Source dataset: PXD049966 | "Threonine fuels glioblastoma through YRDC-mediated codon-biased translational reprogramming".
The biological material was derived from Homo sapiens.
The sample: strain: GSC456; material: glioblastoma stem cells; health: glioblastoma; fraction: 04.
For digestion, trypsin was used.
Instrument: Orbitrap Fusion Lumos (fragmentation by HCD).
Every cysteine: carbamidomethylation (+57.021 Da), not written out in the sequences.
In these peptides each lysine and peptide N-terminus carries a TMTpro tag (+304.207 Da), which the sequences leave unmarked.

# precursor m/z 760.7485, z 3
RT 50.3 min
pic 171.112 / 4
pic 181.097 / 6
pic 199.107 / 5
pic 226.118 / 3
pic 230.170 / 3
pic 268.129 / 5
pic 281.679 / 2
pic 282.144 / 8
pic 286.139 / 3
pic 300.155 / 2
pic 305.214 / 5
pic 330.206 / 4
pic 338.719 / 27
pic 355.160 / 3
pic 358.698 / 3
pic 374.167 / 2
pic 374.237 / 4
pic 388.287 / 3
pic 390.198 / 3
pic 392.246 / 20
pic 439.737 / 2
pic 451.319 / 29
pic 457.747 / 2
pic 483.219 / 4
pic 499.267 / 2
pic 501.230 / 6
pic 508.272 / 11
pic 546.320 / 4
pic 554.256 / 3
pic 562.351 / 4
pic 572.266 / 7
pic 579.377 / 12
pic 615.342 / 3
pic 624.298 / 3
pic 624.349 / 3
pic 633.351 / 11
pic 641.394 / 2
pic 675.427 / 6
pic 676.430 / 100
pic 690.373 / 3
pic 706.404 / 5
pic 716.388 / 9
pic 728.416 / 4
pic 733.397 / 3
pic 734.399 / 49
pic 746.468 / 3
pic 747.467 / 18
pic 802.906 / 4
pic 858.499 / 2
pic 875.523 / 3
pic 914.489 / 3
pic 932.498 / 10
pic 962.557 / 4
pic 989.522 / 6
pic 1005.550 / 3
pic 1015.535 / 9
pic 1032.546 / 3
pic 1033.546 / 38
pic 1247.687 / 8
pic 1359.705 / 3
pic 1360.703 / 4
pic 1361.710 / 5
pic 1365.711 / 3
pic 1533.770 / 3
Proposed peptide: SPGSTPTTPTSSQAPQK
ID confidence: 0.99
Other contenders: n/a
Modified residues: only the fixed ones | Molecular formula: C85[13C]14H164N22[15N]4O34 | Calculated mass: 2279.2254 Da | Error: -0.8 ppm | Matched intensity: 83% | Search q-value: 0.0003 | Organism: Homo sapiens | Measured neutral mass: 2279.224 Da | Order taken from the database: P2-G3, P6-T7, P9-S11
Fragment assignments:
451.319: y(1)
579.377: y(2)
676.430: y(3)
338.719: y(3)(2+)
747.467: y(4)
374.237: y(4)(2+)
875.523: y(5)
962.557: y(6)
1247.687: y(9)
624.349: y(9)(2+)
392.246: b(1)
546.320: b(3)
633.351: b(4)
734.399: b(5)
932.498: b(7)
1033.546: b(8)
1533.770: b(13)
562.351: y(2)-17
281.679: y(2)-17(2+)
330.206: y(3)-17(2+)
858.499: y(5)-17
615.342: b(4)-18
716.388: b(5)-18
914.489: b(7)-18
1015.535: b(8)-18
706.404: a(5)
1005.550: a(8)
171.112: int(TP-28)
181.097: int(TP-18)
199.107: int(TP)
226.118: int(PQ)
268.129: int(STP-18)
282.144: int(TPT-18)
286.139: int(STP)
300.155: int(TPT)
374.167: int(SSQA)
501.230: int(PTSSQ)
572.266: int(PTSSQA)
305.214: whole tag